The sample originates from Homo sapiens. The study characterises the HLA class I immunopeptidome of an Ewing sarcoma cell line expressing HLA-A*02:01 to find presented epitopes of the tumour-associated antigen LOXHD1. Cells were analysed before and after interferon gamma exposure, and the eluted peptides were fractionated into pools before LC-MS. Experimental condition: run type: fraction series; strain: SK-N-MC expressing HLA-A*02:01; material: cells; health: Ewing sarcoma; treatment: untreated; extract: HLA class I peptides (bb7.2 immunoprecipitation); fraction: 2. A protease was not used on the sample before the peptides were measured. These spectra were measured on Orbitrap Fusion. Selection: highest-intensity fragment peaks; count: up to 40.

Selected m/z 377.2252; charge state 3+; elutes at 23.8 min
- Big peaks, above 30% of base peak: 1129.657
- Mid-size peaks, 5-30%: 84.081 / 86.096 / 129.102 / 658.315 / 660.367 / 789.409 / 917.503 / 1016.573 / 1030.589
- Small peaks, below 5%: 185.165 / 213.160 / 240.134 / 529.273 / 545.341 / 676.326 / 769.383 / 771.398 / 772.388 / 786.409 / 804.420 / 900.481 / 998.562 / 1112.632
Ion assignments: 1129.657 is precursor+, 917.503 is y7+, 1030.589 is y8+, 789.409 is y6+, 84.081 is immonium K-NH3, 86.096 is immonium L/I, 660.367 is y5+, 900.481 is y7-NH3+, 185.165 is a2+, 545.341 is y4+, 998.562 is b8+, 771.398 is y6-H2O+, 772.388 is y6-NH3+, 213.160 is b2+, 529.273 is KEDR internal
Match: VLKEDREKL
Assignment confidence: firm
Modified residues: none | Elemental formula: C49H88N14O16 | Mass error: +3.1 ppm | Explained intensity: 84% | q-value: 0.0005 | Protein's organism: Homo sapiens